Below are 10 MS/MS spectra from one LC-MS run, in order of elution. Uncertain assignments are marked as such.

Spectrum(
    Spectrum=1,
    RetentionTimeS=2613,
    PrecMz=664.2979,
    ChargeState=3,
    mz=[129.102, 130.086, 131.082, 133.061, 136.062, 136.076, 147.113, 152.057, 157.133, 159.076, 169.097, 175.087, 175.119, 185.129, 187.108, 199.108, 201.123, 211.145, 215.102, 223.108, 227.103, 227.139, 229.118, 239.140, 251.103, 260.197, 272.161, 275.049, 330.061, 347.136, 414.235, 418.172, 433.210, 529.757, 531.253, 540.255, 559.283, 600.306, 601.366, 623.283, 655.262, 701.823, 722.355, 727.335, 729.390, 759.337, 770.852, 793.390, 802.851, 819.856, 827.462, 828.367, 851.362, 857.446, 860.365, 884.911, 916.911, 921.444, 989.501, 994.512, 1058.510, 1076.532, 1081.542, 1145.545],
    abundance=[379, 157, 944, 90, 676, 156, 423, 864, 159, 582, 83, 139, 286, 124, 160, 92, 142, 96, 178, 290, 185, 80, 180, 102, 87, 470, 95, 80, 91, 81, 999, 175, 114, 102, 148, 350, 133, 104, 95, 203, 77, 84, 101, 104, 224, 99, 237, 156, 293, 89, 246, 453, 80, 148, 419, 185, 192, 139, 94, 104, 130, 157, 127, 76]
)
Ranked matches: {"SALDSDEQSHQAVTEAM(ox)R": "firm"}
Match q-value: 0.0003
Protein match: Unconventional myosin-Ig (MYO1G, B0I1T2)
Protein positions: 243-260
Fragment annotation:
- y1+, 175.119
- y5+, 623.283
- y6+, 722.355
- y7+, 793.390
- y8+, 921.444
- y9+, 1058.510
- y9++, 529.757
- y10+, 1145.545
- y12++, 701.823
- y13++, 759.337
- y14++, 802.851
- y15++, 860.365
- y16++, 916.911
- b2+, 159.076
- b3+, 272.161
- y5-CH4SO+, 559.283
- y7-CH4SO+, 729.390
- y8-CH4SO+, 857.446
- y9-CH4SO+, 994.512
- y10-CH4SO+, 1081.542
- y13-CH4SO++, 727.335
- y14-CH4SO++, 770.852
- y15-CH4SO++, 828.367
- y15-H2O++, 851.362
- y16-CH4SO++, 884.911
- a2+, 131.082

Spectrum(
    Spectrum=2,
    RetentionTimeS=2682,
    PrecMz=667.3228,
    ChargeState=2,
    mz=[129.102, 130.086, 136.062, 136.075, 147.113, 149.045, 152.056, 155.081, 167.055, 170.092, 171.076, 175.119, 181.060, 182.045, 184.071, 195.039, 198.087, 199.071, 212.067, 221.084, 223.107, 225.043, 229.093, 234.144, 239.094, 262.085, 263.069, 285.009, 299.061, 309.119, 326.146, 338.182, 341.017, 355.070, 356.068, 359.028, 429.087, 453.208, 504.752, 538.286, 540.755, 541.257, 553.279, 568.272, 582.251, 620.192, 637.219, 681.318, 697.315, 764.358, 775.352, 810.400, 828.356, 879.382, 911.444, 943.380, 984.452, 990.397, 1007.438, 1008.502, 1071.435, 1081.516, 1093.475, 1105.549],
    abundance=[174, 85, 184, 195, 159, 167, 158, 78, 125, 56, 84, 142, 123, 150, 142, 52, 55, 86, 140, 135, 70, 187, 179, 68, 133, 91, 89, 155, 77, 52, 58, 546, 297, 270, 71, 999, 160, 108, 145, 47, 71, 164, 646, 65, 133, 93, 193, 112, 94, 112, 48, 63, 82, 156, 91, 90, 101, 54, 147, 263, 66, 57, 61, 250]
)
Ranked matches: {"NNPPTLEGNYSK": "firm"}
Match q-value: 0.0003
Protein match: Serine/threonine-protein kinase 24 (STK24, Q9Y6E0)
Protein positions: 246-257
Fragment annotation:
- y1+, 147.113
- y2+, 234.144
- y5+, 568.272
- y6+, 697.315
- y7+, 810.400
- y8+, 911.444
- y9+, 1008.502
- y9++, 504.752
- y10+, 1105.549
- y10++, 553.279
- b2+, 229.093
- b3+, 326.146
- y1-H2O+, 129.102
- y1-NH3+, 130.086
- b2-NH3+, 212.067
- b3-NH3+, 309.119
- internal PPTLE, 538.286
- imm. Y, 136.075

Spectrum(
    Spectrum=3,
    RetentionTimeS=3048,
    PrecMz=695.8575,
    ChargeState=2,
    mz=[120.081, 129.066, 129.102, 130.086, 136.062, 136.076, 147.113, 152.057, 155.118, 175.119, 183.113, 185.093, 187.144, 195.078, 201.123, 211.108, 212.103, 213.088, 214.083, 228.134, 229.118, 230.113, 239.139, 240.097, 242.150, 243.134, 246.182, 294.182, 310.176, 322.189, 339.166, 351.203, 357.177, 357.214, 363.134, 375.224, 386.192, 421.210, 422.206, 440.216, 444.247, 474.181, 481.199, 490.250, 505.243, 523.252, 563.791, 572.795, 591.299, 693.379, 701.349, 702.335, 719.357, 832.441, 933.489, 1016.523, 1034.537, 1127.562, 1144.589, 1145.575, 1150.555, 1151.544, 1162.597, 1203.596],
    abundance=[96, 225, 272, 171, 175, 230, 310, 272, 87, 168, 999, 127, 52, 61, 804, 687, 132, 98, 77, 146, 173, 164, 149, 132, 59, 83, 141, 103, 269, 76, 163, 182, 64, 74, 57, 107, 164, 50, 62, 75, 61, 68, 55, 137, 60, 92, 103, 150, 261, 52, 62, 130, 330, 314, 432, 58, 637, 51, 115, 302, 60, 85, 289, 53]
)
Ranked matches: {"(ac)-SVQTTLQTDEVK": "fair"}
Fragment annotation:
- y1+, 147.113
- y2+, 246.182
- y3+, 375.224
- y4+, 490.250
- y5+, 591.299
- y6+, 719.357
- y7+, 832.441
- y8+, 933.489
- y9+, 1034.537
- y10+, 1162.597
- b2+, 229.118
- b3+, 357.177
- y1-H2O+, 129.102
- y1-NH3+, 130.086
- y3-H2O+, 357.214
- y6-H2O+, 701.349
- y6-NH3+, 702.335
- y9-H2O+, 1016.523
- y10-H2O+, 1144.589
- y10-NH3+, 1145.575
- y10-H2O++, 572.795
- b2-H2O+, 211.108
- b3-H2O+, 339.166
- b4-H2O+, 440.216
- a2+, 201.123
- internal QT-H2O, 212.103
- internal VQ, 228.134
- internal QT, 230.113
- internal LQ, 242.150
- internal QTTL, 444.247
- internal QTDE, 474.181

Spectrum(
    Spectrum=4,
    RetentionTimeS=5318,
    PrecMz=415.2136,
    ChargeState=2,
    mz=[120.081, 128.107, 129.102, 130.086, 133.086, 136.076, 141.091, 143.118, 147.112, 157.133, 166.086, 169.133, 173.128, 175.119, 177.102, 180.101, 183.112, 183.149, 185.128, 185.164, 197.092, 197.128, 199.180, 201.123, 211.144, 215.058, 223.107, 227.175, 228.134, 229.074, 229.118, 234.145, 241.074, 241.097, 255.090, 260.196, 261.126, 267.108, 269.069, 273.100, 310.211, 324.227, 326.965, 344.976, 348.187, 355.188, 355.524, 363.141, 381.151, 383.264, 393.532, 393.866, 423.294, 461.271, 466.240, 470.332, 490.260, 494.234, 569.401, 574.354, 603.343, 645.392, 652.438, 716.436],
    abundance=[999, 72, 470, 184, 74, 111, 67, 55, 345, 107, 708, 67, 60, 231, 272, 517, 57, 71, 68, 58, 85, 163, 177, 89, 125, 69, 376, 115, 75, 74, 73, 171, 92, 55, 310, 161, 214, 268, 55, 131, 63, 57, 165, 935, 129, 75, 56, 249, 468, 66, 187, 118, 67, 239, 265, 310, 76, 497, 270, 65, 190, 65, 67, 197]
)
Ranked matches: {"HENILGF": "good"}
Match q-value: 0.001
Fragment annotation:
- y1+, 166.086
- y2+, 223.107
- b2+, 267.108
- b3+, 381.151
- b4+, 494.234
- b3-H2O+, 363.141
- a4+, 466.240
- imm. F, 120.081

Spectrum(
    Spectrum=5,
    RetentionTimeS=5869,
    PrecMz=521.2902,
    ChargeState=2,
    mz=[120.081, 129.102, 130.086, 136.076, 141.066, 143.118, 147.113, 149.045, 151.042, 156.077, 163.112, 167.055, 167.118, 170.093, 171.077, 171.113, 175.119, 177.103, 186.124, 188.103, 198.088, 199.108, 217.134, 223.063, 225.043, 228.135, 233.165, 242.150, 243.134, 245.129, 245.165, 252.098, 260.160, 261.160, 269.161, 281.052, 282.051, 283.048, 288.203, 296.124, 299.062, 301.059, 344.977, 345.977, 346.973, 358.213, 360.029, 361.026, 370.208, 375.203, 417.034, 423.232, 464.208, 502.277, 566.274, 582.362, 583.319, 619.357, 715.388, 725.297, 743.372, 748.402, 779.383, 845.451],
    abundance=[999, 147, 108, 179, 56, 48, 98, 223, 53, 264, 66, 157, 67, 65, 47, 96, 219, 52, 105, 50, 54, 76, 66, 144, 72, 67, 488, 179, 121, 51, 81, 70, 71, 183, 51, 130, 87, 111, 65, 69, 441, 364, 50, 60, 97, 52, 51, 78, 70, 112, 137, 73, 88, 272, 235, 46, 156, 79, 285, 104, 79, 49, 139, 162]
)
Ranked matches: {"QSPFLVTLH": "tentative"}
Fragment annotation:
- y1+, 156.077
- y2+, 269.161
- y3+, 370.208
- y5+, 582.362
- b2-H2O+, 198.088
- b3-NH3+, 296.124
- a2+, 188.103
- imm. F, 120.081

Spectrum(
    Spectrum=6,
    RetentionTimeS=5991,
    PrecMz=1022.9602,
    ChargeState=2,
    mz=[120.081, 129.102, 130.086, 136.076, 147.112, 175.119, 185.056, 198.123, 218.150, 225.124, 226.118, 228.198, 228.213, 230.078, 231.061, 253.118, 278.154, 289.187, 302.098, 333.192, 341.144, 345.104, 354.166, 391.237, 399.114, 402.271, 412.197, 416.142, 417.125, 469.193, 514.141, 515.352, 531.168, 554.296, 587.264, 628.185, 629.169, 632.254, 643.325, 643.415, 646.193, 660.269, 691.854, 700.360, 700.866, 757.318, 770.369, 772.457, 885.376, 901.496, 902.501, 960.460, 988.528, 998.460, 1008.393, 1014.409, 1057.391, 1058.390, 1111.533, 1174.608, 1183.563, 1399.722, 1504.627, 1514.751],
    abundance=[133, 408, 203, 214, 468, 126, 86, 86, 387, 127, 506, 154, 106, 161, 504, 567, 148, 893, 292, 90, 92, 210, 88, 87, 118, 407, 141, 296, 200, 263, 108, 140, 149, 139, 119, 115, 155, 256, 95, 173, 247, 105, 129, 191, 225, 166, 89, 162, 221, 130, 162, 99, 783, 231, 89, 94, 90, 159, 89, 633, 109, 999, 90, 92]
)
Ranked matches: {"DDAN(deam)NDPQWSEEQLIAAK": "fair", "DDANN(deam)DPQWSEEQLIAAK": "speculative"}
The fragments leave the site open.
Protein match: Bifunctional phosphoribosylaminoimidazole carboxylase/phosphoribosylaminoimidazole succinocarboxamide synthetase (PAICS, P22234)
Protein positions: 132-149
Fragment annotation for the leading candidate:
- y1+, 147.112
- y2+, 218.150
- y3+, 289.187
- y4+, 402.271
- y5+, 515.352
- y6+, 643.415
- y7+, 772.457
- y8+, 901.496
- y9+, 988.528
- y10+, 1174.608
- y12+, 1399.722
- y12++, 700.360
- y13+, 1514.751
- b2+, 231.061
- b3+, 302.098
- b4+, 417.125
- b5+, 531.168
- b6+, 646.193
- b9+, 1057.391
- y1-H2O+, 129.102
- y1-NH3+, 130.086
- y11-NH3++, 643.325
- y12-NH3++, 691.854
- b4-H2O+, 399.114
- b5-NH3+, 514.141
- b6-H2O+, 628.185
- b6-NH3+, 629.169
- internal PQ-CO, 198.123
- internal PQ, 226.118
- internal N(deam)N, 230.078
- internal DPQ, 341.144
- internal N(deam)ND, 345.104
- internal PQW, 412.197
- internal DAN(deam)N, 416.142
- internal PQWSEE, 757.318
- y12++ isotope, 700.866

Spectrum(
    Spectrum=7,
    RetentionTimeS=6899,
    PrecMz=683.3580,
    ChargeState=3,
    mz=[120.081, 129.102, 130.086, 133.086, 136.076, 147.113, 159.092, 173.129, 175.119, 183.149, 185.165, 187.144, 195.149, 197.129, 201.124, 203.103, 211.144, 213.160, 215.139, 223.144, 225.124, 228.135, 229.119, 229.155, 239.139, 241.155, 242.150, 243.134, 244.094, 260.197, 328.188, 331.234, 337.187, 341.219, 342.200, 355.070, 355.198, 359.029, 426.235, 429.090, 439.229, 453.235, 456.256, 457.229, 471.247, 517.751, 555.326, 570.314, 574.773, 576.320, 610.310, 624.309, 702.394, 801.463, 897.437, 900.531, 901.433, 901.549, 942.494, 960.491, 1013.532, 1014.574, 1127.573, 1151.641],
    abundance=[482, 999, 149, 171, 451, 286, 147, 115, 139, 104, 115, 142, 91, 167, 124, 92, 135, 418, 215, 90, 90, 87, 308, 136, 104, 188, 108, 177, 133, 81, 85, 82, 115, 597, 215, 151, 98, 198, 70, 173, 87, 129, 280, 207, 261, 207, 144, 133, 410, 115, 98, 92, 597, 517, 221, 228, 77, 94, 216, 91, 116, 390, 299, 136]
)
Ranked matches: {"TVQ(deam)GYRLTNAGYDYLALK isolated at M+1": "speculative", "TVQGYRLTNAGYDYLALK isolated at M+2": "speculative", "TVQGYRLTN(deam)AGYDYLALK isolated at M+1": "speculative"}
The 1 Da shift has two readings: isotope or deamidation.
Protein match: Serine/threonine-protein kinase RIO2 (RIOK2, Q9BVS4)
Protein positions: 69-86
Fragment annotation for the leading candidate:
- y1+, 147.113
- y2+, 260.197
- y3+, 331.234
- y8+, 942.494
- y9+, 1013.532
- y10+, 1127.573
- b2+, 201.124
- y1-H2O+, 129.102
- y1-NH3+, 130.086
- a2+, 173.129
- imm. Y, 136.076

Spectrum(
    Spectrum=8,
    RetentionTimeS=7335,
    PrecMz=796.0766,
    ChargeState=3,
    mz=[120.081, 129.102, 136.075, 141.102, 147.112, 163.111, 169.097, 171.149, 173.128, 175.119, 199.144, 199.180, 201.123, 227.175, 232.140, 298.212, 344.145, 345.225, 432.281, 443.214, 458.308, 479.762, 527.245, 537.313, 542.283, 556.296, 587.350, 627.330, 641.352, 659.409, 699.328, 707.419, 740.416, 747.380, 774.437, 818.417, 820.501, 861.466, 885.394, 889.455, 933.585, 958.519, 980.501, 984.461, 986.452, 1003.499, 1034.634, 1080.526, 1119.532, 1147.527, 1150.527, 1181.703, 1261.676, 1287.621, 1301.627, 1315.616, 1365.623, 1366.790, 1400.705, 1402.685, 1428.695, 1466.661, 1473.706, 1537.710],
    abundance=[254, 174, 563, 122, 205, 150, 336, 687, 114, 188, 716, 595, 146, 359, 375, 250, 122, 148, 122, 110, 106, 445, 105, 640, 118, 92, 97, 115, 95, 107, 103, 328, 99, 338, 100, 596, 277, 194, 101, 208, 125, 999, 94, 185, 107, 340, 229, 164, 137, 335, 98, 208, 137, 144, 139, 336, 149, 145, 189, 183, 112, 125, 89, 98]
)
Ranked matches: {"LLSSAFDEVYPALPSDVQTAIK, carrying a sodium ion in place of a proton (+21.982 Da) at an undetermined site": "good"}
Protein match: Importin-5 (IPO5, O00410)
Protein positions: 69-90
Fragment annotation:
- y1+, 147.112
- y4+, 432.281
- y6+, 659.409
- y7+, 774.437
- y8+, 861.466
- y9+, 958.519
- y9++, 479.762
- y20++, 1080.526
- b2+, 227.175
- b8+, 885.394
- b9+, 984.461
- b10+, 1147.527
- b12+, 1315.616
- b13+, 1428.695
- y1-H2O+, 129.102
- a2+, 199.180
- a10+, 1119.532
- a12+, 1287.621
- a13+, 1400.705
- internal PSDVQ, 527.245
- imm. F, 120.081
- imm. Y, 136.075

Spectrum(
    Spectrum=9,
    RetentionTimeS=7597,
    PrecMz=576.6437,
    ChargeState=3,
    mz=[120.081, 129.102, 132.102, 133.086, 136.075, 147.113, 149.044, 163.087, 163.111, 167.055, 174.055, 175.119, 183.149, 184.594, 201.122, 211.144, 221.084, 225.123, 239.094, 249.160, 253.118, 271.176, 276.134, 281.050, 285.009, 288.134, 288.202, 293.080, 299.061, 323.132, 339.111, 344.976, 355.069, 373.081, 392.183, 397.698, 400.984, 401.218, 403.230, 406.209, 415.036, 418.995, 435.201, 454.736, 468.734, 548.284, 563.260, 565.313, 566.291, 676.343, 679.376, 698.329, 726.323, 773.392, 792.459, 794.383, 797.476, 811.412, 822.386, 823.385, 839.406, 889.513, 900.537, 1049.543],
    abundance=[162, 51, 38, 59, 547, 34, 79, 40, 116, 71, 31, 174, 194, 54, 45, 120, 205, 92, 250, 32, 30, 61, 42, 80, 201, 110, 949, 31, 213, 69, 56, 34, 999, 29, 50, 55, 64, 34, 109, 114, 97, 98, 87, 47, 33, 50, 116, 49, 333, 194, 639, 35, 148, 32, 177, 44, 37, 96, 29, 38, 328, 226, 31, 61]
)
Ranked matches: {"IPW(kyn)FQYPIIYDIR": "good"}
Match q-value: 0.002
Protein match: Prohibitin-2 (PHB2, Q99623)
Protein positions: 72-84
Fragment annotation:
- y1+, 175.119
- y2+, 288.202
- y3+, 403.230
- y4+, 566.291
- y5+, 679.376
- y6+, 792.459
- y7+, 889.513
- b2+, 211.144
- b3+, 401.218
- b4+, 548.284
- b5+, 676.343
- b6+, 839.406
- b8+, 1049.543
- y2-NH3+, 271.176
- b6-NH3+, 822.386
- a2+, 183.149
- a6+, 811.412
- internal FQ, 276.134
- internal PW(kyn), 288.134
- internal IYD, 392.183
- internal PW(kyn)F, 435.201
- internal PW(kyn)FQ, 563.260
- internal PW(kyn)FQY, 726.323
- imm. F, 120.081
- imm. Y, 136.075

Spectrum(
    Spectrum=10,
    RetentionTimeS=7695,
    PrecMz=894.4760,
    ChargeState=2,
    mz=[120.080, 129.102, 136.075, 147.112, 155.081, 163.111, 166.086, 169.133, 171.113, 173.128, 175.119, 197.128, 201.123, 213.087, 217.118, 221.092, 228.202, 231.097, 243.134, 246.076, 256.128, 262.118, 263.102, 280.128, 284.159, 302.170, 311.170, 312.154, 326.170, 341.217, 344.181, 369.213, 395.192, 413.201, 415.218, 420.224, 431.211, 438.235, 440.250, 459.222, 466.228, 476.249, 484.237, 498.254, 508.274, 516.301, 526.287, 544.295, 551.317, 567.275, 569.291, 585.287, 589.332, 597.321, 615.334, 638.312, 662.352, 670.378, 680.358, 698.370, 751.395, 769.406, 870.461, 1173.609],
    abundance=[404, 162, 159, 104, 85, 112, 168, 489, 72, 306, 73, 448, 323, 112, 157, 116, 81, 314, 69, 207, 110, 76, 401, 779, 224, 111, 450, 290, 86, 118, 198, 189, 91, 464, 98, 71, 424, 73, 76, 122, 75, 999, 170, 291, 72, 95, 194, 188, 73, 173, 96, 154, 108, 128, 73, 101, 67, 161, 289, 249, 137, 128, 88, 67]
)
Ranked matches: {"SITEIAPTGIESLPVNF": "firm"}
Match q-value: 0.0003
Fragment annotation:
- y1+, 166.086
- y2+, 280.128
- y4+, 476.249
- y5+, 589.332
- y11+, 1173.609
- b2+, 201.123
- b3+, 302.170
- b4+, 431.211
- b5+, 544.295
- b6+, 615.334
- b9+, 870.461
- y2-H2O+, 262.118
- y2-NH3+, 263.102
- y4-NH3+, 459.222
- b3-H2O+, 284.159
- b4-H2O+, 413.201
- b5-H2O+, 526.287
- b6-H2O+, 597.321
- a2+, 173.128
- a5+, 516.301
- internal PV-CO, 169.133
- internal GI, 171.113
- internal PV, 197.128
- internal TE-H2O, 213.087
- internal TE, 231.097
- internal EI, 243.134
- internal PTG, 256.128
- internal PVN, 311.170
- internal ITE-H2O, 326.170
- internal ITE, 344.181
- internal PTGI, 369.213
- internal TEIA, 415.218
- internal PTGIE, 498.254
- internal PTGIES, 585.287
- imm. F, 120.080

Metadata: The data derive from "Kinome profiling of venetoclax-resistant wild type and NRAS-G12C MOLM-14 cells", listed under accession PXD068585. Organism of origin: Homo sapiens. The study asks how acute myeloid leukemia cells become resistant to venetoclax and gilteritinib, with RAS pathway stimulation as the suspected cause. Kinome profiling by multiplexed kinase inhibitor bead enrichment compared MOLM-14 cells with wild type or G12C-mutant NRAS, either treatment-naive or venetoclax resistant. Cell lysates (1 mg protein) enriched on multiplexed kinase inhibitor beads, eluted, reduced/alkylated, trypsin digested, C18 desalted; 120-min C18 nanoLC gradient, Orbitrap DDA (HCD, 20 dependent scans). Sample details: strain: MOLM-14; material: cells; genotype: NRAS G12C; extract: multiplexed kinase inhibitor bead enrichment. The proteins were cleaved with trypsin. How were the spectra acquired? On Q Exactive HF, using HCD.